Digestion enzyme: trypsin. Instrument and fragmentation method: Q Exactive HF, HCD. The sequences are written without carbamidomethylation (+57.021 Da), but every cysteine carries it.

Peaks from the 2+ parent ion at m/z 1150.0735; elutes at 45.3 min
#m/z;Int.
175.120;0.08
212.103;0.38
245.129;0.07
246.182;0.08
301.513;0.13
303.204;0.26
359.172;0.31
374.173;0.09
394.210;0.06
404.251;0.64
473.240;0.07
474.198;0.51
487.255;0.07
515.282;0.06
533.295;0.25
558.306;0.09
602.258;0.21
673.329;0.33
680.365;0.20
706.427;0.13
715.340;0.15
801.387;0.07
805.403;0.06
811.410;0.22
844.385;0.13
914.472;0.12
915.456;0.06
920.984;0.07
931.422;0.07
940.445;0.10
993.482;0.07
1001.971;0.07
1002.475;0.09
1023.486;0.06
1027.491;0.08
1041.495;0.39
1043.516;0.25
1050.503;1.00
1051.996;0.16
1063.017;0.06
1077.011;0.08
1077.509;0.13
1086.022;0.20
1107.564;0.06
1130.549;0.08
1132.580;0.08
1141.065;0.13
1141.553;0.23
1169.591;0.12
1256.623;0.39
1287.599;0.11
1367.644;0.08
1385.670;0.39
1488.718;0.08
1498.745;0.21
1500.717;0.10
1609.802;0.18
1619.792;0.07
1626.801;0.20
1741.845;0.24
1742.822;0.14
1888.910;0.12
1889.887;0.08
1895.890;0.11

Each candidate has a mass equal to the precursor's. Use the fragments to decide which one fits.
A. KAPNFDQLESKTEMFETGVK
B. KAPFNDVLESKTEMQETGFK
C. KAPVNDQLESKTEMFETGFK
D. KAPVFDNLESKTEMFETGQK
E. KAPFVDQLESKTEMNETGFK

The answer is A.

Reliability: almost certain, 99%
Ion assignments:
212.103 internal-PN
246.182 y(2)
303.204 y(3)
359.172 internal-PNF
394.210 b(4)-NH3
404.251 y(4)
474.198 internal-PNFD
515.282 y(5)-H2O
533.295 y(5)
558.306 b(5)
602.258 internal-PNFDQ
673.329 b(6)
680.365 y(6)
715.340 internal-PNFDQL
801.387 b(7)
805.403 y(14)-NH3^2+
811.410 y(7)
914.472 b(8)
940.445 y(8)
1001.971 y(17)^2+
1002.475 y(17)^2+ isotope
1023.486 y(9)-H2O
1027.491 b(18)^2+
1041.495 y(9)
1043.516 b(9)
1050.503 y(18)^2+
1077.011 b(19)^2+
1077.509 y(19)-NH3^2+
1086.022 y(19)^2+
1130.549 b(10)
1141.065 prec-H2O^2+
1141.553 prec-NH3^2+
1169.591 y(10)
1256.623 y(11)
1367.644 y(12)-H2O
1385.670 y(12)
1488.718 b(13)
1498.745 y(13)
1609.802 y(14)-NH3
1619.792 b(14)
1626.801 y(14)
1741.845 y(15)
1888.910 y(16)
1895.890 b(16)